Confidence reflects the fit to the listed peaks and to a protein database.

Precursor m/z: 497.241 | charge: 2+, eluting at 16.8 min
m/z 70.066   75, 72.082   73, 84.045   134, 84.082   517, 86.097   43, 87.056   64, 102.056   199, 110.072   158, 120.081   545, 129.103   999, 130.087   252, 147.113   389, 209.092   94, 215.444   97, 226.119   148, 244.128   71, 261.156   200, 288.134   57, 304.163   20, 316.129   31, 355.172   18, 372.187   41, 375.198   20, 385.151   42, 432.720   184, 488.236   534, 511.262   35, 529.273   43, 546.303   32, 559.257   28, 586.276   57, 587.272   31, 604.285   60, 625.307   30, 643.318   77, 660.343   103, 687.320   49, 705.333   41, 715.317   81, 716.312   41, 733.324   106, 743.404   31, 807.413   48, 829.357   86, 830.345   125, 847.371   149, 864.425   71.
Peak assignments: y1-18 (129.103), imm F (120.081), precursor-18(2+) (488.236), imm K-17 (84.082), y1 (147.113), y1-17 (130.087), y2 (261.156), a1 (102.056), y7(2+) (432.720), b7 (847.371), imm E-18 (84.045), b7-17 (830.345), b6 (733.324), y5 (660.343), b7-18 (829.357), b6-18 (715.317), y5-17 (643.318), y2-17 (244.128), imm N (87.056), b5 (604.285), b5-18 (586.276), y6 (807.413), y4-17 (529.273), a6 (705.333), y3-18 (372.187), y4 (546.303), b3-18 (316.129)
Putative IDs:
  EGFNRENK, probability 0.99
Mods: none | Protein's organism: Mus musculus

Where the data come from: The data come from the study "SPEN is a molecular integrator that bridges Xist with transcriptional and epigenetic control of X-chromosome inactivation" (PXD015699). The sample derives from Mus musculus. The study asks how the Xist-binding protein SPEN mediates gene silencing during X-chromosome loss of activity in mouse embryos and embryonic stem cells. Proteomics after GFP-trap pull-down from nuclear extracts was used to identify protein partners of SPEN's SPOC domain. Sample details: material: nuclear extract; extract: GFP-trap immunoprecipitate. The digest was prepared with trypsin. MS/MS on Q Exactive HF-X, fragmentation by HCD.